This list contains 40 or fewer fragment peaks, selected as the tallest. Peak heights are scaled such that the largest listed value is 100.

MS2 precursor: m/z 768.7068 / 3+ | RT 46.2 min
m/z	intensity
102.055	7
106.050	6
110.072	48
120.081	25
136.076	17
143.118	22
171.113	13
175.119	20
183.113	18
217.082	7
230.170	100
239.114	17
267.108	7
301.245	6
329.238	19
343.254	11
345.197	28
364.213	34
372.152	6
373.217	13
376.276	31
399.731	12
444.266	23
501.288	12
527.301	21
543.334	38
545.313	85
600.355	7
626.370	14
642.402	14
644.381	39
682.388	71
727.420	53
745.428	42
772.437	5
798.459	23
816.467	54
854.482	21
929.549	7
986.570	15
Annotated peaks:
102.055: Imm-E
106.050: y1
110.072: Imm-H
120.081: Imm-F
143.118: int. IG-CO
171.113: int. IG
217.082: y2-H2O
230.170: tag ion
239.114: int. TH
267.108: int. HE
345.197: b1
372.152: y3
444.266: b2
527.301: b3-H2O
545.313: b3
626.370: b4-H2O
644.381: b4
727.420: b5-H2O
745.428: b5
798.459: b6-H2O
816.467: b6
929.549: b7
986.570: b8
Peptide call: (+229.16)-DVTVTAIGIGDM(+15.99)FHETHES
Certainty: good
Competing matches: -
Modifications: a TMT 6/10/11-plex tag on the N-terminus and oxidation on M12
Chemical formula: C96[13C]4H155N24[15N]O35S
Mass error: +1.9 ppm
Share of listed intensity explained: 65%
Bonds covered: 10 of 18
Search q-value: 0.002
Protein: Collagen alpha-2(VI) chain (Col6a2, Q02788)
Location: 766-784
Order taken from the database: I9-T16, H17-E18

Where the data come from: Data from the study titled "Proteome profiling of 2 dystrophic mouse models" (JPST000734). Taxon: Mus musculus. The sample: strain: C57BL/6 background; material: tibialis anterior muscle; health: mixed: healthy and Duchenne muscular dystrophy models; time: 80 weeks of age; multiplexed genotypes: wild type, mdx, mdx52 (3 mice each); fraction: IEF fraction 26. For digestion, trypsin was used. Precursors were fragmented using HCD; instrument: Q Exactive.